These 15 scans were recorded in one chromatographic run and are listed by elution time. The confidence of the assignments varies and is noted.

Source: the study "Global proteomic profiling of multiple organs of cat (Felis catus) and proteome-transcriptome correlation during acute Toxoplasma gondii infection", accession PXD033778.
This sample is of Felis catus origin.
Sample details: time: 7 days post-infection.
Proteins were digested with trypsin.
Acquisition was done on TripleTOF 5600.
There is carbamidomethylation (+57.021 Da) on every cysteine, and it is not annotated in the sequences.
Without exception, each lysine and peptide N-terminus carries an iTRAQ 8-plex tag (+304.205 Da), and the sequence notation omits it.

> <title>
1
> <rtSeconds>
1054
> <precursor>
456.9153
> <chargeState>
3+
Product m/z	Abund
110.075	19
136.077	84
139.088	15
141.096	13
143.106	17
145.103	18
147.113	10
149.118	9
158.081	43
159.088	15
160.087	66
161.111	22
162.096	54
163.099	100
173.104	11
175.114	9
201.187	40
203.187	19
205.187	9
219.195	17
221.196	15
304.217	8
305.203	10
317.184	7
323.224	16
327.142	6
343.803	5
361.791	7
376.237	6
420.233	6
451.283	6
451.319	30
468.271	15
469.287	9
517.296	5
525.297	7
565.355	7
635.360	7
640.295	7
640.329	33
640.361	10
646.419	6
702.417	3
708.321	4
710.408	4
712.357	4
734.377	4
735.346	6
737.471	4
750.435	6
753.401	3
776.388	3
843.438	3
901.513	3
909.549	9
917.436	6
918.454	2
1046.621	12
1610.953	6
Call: unidentified
Neutral mass: 1367.724 Da

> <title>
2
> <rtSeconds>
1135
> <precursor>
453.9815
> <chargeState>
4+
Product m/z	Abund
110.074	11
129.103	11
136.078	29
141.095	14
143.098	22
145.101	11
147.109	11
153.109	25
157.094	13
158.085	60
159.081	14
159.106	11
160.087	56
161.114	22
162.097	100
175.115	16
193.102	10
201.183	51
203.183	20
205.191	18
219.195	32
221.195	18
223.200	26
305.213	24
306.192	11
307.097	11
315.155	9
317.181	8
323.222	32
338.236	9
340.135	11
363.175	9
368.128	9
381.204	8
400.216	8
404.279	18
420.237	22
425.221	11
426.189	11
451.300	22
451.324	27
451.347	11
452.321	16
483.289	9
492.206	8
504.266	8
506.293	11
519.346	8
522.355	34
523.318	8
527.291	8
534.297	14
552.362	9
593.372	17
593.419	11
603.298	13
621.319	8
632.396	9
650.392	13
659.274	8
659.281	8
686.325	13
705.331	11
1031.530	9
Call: unknown
Neutral mass: 1811.897 Da

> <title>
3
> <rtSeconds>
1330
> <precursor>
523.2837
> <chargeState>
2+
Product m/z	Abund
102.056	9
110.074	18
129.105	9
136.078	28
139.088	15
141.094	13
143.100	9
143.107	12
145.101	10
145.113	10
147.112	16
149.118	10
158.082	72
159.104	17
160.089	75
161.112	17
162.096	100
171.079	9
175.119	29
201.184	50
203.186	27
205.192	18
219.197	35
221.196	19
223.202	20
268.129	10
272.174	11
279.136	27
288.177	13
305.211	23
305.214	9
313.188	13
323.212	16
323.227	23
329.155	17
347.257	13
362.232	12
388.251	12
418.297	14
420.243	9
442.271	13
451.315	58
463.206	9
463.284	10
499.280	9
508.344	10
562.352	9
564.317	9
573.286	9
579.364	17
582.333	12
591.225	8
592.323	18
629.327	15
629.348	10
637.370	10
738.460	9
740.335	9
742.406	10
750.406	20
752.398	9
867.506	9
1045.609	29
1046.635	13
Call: unidentified
Neutral mass: 1044.553 Da

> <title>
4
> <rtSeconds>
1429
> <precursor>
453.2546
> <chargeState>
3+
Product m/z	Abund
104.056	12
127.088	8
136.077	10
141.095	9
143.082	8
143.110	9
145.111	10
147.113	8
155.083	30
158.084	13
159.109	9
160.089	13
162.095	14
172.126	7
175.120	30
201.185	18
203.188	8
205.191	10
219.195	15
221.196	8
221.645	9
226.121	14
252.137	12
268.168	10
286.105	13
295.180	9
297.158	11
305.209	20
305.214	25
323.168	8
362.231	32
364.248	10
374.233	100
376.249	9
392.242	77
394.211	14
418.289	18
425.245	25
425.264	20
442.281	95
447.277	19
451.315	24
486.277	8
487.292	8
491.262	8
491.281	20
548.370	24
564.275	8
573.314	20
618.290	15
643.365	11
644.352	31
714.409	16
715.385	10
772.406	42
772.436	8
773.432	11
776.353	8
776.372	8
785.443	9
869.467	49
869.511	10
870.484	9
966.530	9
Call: SPPGAAMPGLR (almost certain)
PTMs: only the fixed ones
Matched intensity: 41%
Protein's organism: Felis catus
Neutral mass: 1356.742 Da
Fragment annotation:
mz,ion
442.28,y_4
392.24,b_1
869.47,y_9
772.41,y_8
644.35,y_6
175.12,y_1
425.25,y_4-NH3
305.21,cleaved tag
573.31,y_5
714.41,b_5
643.37,b_4
715.39,y_7
364.25,a_1
221.65,y_4^2+
966.53,y_10
785.44,b_6
323.17,int PPGA

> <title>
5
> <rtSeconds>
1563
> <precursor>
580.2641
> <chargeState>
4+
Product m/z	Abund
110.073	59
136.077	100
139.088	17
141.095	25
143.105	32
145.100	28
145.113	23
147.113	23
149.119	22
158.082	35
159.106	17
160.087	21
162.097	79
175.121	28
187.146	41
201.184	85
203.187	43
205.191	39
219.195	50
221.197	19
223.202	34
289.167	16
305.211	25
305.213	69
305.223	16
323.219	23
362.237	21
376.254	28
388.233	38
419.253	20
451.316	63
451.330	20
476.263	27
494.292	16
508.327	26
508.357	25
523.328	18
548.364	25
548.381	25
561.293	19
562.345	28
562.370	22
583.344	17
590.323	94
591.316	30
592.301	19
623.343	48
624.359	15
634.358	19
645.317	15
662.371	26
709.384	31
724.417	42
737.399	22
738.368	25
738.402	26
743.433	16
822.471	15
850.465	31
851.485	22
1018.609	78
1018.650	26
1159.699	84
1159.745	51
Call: unknown
Neutral mass: 2317.027 Da

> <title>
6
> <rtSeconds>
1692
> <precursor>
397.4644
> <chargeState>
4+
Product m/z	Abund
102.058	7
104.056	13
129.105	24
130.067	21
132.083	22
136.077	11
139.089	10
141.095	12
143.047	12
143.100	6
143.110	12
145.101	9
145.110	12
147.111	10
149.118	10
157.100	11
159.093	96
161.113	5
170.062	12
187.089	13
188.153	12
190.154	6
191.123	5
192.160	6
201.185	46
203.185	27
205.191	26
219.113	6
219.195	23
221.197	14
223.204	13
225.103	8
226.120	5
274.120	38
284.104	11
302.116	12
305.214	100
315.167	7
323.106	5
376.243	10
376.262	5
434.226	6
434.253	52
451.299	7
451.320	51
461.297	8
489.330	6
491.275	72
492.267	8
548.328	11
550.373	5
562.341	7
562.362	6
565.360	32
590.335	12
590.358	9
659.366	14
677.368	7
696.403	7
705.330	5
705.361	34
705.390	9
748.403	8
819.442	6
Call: EGVDWMNK (almost certain)
PTMs: only the fixed ones
Matched intensity: 43%
Protein's organism: Felis catus
Neutral mass: 1585.828 Da
Fragment annotation:
mz,ion
305.21,cleaved tag
159.09,imm. W
491.28,b_2
434.25,b_1
451.32,y_1
705.36,b_4
565.36,y_2
590.34,b_3
548.33,y_2-NH3
562.34,a_3
696.40,y_3

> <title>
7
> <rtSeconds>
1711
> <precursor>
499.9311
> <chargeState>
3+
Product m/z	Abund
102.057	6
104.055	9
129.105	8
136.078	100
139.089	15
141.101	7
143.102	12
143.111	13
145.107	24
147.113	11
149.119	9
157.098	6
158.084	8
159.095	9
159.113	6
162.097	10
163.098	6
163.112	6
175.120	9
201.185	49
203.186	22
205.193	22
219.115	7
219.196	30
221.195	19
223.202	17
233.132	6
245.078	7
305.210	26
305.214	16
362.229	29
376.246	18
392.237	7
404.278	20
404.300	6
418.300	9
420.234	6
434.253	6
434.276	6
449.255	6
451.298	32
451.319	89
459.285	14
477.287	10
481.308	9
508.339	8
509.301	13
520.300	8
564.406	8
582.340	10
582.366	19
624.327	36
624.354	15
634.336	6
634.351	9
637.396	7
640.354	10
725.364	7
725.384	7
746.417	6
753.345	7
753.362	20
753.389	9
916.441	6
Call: GFDEYMK (almost certain)
PTMs: only the fixed ones
Matched intensity: 37%
Neutral mass: 1496.771 Da
Fragment annotation:
mz,ion
136.08,imm. Y
451.32,y_1
624.33,b_3
362.23,b_1
305.21,cleaved tag
753.36,b_4
582.37,y_2
509.30,b_2
481.31,a_2
104.06,imm. M
916.44,b_5

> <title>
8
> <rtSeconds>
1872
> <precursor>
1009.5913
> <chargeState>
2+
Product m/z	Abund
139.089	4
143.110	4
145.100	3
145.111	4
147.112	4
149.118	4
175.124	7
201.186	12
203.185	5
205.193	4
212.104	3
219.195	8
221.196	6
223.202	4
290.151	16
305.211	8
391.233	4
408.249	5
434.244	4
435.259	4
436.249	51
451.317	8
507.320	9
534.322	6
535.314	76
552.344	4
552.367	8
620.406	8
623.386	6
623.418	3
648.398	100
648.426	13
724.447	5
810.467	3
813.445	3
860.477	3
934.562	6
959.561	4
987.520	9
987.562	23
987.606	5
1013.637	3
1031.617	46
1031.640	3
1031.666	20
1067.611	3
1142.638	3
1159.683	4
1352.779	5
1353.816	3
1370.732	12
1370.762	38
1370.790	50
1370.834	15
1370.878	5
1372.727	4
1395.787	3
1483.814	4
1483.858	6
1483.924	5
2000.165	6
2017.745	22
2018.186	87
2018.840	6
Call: MVIPNQPPLTATK (almost certain)
PTMs: only the fixed ones
Matched intensity: 57%
Protein's organism: Felis catus
Neutral mass: 2017.168 Da
Fragment annotation:
mz,ion
648.40,b_3
2018.19,parent
535.31,b_2
436.25,b_1
1370.79,y_10
987.56,b_6
507.32,a_2
620.41,a_3
451.32,y_1
305.21,cleaved tag
552.37,y_2
1483.86,y_11
1352.78,y_10-H2O
408.25,a_1
724.45,y_4
959.56,a_6
1159.68,y_8
212.10,int PN
1013.64,y_7-H2O
1031.64,y_7
1395.79,b_10

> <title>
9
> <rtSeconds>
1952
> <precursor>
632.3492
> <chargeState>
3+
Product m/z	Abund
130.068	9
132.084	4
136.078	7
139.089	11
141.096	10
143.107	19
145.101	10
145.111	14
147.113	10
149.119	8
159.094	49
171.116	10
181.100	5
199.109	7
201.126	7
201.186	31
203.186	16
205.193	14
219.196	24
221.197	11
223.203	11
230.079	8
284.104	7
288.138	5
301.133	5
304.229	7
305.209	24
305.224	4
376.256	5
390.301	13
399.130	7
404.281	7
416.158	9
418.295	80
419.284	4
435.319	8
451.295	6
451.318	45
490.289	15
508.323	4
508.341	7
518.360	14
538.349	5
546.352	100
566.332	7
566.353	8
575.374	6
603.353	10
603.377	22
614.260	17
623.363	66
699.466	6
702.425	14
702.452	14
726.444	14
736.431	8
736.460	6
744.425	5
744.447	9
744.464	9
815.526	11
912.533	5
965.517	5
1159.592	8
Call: LQPTWNDLGDK (almost certain)
PTMs: only the fixed ones
Matched intensity: 50%
Protein's organism: Felis catus
Neutral mass: 1894.026 Da
Fragment annotation:
mz,ion
546.35,b_2
418.30,b_1
623.36,y_3
159.09,imm. W
451.32,y_1
305.21,cleaved tag
518.36,a_2
726.44,b_4-H2O
390.30,a_1
416.16,int WND
744.46,b_4
566.35,y_2
1159.59,b_7
199.11,int PT
736.46,y_4
965.52,y_6
912.53,b_5-H2O

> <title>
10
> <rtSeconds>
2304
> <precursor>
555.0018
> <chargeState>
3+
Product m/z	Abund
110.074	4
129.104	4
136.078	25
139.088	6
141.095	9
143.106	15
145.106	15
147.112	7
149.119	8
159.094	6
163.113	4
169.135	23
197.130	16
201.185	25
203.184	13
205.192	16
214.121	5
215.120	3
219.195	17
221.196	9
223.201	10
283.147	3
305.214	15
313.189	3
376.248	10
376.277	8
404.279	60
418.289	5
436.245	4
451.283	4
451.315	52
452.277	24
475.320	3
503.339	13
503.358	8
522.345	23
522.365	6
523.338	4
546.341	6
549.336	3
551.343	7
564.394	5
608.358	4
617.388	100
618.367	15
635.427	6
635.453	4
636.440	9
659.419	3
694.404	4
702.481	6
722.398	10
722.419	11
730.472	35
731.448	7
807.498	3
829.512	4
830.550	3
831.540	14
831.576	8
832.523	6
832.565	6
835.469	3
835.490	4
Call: FVGNIYTLK (highly likely)
PTMs: only the fixed ones
Matched intensity: 14%
Protein's organism: Felis catus
Neutral mass: 1661.984 Da
Fragment annotation:
mz,ion
451.32,y_1
452.28,b_1
722.40,b_4
551.34,b_2
564.39,y_2
835.49,b_5
608.36,b_3
807.50,a_5

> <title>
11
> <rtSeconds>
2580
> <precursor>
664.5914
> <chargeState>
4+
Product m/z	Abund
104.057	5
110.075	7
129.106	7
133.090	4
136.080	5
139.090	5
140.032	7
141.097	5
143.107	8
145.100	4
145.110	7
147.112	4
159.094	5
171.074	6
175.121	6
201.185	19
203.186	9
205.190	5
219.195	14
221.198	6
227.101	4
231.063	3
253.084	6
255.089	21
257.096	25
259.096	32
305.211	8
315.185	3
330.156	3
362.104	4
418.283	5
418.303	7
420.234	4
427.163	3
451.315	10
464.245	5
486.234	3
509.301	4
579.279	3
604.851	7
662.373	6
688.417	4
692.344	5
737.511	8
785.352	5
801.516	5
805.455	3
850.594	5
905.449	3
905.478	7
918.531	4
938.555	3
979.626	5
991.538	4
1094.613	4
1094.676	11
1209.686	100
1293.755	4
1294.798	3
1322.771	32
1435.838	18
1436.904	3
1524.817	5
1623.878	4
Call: no confident match
Neutral mass: 2654.336 Da

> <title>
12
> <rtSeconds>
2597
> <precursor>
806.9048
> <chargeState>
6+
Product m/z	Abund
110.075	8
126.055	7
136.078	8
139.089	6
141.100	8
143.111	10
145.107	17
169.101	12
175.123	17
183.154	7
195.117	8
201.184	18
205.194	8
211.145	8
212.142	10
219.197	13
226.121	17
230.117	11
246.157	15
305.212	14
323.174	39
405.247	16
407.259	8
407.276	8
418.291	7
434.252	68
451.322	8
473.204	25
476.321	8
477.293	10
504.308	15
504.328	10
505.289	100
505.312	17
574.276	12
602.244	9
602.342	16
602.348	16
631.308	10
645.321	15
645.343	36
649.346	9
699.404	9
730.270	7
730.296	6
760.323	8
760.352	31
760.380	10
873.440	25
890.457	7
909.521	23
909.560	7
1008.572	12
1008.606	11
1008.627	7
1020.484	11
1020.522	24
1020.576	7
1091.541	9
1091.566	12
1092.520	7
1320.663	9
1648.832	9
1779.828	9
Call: EAPPPLVPPQPAASPPEEDKMPPYDEQTQAFIDAAQEAR (highly likely)
PTMs: only the fixed ones
Matched intensity: 53%
Protein's organism: Felis catus
Neutral mass: 4835.385 Da
Fragment annotation:
mz,ion
505.29,b_2
434.25,b_1
323.17,y_6^2+
760.35,y_7
473.20,int PPYD
873.44,y_8
1020.52,y_9
909.52,b_6
226.12,int PQ
602.35,b_3
405.25,int PPPL
246.16,y_2
645.32,y_6
305.21,cleaved tag
1008.61,b_7
477.29,a_2
602.24,int PPYDE
699.40,b_4
1320.66,y_12
1091.54,y_10
136.08,imm. Y
211.15,int PL

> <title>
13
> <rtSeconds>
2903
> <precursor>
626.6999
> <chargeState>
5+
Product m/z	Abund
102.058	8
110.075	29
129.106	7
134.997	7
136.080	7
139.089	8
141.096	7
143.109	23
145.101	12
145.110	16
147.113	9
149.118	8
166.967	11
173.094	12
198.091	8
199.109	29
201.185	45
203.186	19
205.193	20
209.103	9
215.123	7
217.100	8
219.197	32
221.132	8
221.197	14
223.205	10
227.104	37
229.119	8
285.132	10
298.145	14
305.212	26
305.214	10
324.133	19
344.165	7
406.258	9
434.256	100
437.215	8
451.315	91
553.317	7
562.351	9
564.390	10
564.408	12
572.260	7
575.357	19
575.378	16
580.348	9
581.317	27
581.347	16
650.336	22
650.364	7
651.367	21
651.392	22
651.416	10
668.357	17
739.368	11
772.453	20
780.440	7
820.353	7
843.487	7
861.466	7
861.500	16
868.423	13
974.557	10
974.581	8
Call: no peptide assigned
Neutral mass: 3128.463 Da

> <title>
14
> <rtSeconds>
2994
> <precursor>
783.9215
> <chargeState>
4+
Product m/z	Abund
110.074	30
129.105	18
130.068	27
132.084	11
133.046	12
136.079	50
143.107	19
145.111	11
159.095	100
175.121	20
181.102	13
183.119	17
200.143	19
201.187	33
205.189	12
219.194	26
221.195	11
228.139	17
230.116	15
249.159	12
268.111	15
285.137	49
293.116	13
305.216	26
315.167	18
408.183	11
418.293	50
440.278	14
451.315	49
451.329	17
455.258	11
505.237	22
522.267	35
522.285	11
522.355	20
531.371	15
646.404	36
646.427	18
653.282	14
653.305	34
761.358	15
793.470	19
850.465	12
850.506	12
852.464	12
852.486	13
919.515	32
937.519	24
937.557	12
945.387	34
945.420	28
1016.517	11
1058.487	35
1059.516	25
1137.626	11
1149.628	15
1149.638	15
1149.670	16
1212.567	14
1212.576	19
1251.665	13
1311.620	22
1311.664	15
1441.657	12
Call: none found
Neutral mass: 3131.657 Da

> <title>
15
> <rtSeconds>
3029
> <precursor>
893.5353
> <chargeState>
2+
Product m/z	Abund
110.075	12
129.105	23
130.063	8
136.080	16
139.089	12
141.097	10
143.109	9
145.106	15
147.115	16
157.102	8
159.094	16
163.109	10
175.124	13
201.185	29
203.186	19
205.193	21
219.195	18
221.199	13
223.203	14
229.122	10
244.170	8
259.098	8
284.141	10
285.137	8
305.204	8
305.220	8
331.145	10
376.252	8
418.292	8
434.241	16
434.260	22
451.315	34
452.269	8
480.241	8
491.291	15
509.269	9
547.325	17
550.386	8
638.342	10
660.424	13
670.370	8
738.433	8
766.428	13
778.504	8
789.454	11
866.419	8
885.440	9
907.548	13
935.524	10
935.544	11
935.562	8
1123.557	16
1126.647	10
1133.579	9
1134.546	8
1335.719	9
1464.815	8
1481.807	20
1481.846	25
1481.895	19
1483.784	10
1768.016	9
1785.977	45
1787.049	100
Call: EIIQFWLTK (highly likely)
PTMs: only the fixed ones
Matched intensity: 12%
Protein's organism: Felis catus
Neutral mass: 1785.056 Da
Fragment annotation:
mz,ion
451.32,y_1
159.09,imm. W
491.29,y_5-NH3^2+
660.42,b_3
907.55,a_5
935.54,b_5
1126.65,y_6